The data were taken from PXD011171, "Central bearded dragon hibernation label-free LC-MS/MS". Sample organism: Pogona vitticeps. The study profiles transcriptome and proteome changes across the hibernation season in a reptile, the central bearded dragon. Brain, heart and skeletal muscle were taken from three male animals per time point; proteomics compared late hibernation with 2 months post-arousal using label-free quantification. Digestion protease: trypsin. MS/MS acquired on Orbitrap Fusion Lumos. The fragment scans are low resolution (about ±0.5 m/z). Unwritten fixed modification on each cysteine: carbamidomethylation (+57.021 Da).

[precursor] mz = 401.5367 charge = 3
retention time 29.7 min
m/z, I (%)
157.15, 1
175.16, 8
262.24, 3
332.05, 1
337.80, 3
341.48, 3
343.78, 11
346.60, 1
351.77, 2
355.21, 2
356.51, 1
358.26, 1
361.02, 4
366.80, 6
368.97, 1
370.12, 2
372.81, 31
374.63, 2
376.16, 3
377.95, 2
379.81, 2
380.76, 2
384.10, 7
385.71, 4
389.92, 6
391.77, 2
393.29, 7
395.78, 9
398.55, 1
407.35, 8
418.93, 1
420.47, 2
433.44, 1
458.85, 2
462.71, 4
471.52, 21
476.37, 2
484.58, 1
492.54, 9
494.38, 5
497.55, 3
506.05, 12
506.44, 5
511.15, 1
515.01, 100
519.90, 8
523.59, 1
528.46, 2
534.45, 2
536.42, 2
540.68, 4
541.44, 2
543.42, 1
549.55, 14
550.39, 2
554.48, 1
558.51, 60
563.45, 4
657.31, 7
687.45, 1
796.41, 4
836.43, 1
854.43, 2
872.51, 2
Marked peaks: {"y3": 393.29, "y4": 494.38, "y5": 657.31, "y6(2+)": 407.35, "y9(2+)": 558.51, "y9(3+)": 372.81, "b6(2+)": 355.21, "y6-17": 796.41, "y9-18(2+)": 549.55, "y8(3+) or b9(3+)": 343.78, "y7(2+) or b8(2+)": 471.52, "y8-18(2+) or b9-18(2+)": 506.05, "y8(2+) or b9(2+)": 515.01, "parent-18(3+)": 395.78}
Best candidate: SSSKRYTMSR - firm
Modifications: none; Formula: C48H83N17O17S; Explained intensity: 69%; Backbone bonds with an ion: 5 of 9; Measured neutral mass: 1201.588 Da; Order not shown by the fragments: S2-K4, M8-R10